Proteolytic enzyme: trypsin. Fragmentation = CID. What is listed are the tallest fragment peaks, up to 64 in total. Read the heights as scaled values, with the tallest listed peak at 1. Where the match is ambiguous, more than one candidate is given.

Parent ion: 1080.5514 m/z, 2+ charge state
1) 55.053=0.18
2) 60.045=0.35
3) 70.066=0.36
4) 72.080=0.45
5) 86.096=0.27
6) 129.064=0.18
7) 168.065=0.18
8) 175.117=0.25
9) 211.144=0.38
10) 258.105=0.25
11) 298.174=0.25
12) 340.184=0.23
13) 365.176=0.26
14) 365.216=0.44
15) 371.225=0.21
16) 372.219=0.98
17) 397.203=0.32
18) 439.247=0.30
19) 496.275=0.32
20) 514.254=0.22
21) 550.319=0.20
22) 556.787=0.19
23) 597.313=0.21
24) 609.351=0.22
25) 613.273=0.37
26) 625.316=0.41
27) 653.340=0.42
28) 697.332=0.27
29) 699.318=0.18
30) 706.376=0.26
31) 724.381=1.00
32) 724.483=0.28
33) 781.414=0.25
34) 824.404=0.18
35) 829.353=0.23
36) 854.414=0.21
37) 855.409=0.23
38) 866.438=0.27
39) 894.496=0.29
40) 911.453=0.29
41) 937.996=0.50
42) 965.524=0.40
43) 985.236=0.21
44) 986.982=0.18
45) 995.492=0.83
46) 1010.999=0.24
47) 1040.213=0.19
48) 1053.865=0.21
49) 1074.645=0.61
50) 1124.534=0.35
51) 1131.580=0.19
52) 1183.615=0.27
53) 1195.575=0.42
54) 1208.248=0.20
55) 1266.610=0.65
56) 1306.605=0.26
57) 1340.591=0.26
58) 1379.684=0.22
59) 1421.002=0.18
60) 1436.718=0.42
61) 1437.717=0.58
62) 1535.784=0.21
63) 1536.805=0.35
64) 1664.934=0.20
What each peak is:
| m/z | ion |
|---|---|
| 175.117 | y1 |
| 697.332 | y5 |
| 995.492 | y8 |
| 1124.534 | y9 |
| 1195.575 | y10 |
| 1266.610 | y11 |
| 1379.684 | y12 |
| 1436.718 | y13 |
| 1535.784 | y14 |
| 937.996 | y17++ |
| 496.275 | b5 |
| 625.316 | b6 |
| 724.381 | b7 |
| 781.414 | b8 |
| 894.496 | b9 |
| 965.524 | b10 |
| 1131.580 | y10-CH4SO |
| 824.404 | y15-NH3++ |
| 986.982 | y18-NH3++ |
| 365.176 | b4-H2O |
| 706.376 | b7-H2O |
| 211.144 | internal-PI |
| 340.184 | internal-PIE |
| 70.066 | Imm-P |
| 72.080 | Imm-V |
| 86.096 | Imm-L/I |
| 1437.717 | y13 M+1 |
Candidate peptides: {"VADPIEVGIAAEGLQEM[Oxidation]FVR": 0.99}
Modifications: oxidation on M17
Chemical formula: C95H154N24O31S
Calculated mass: 2159.0933 Da
Precursor mass error: -2.3 ppm
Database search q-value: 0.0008
Neutral mass: 2159.088 Da
Residues whose order the peaks leave open: V1-D3, P4-I5, G13-Q15, E16-V19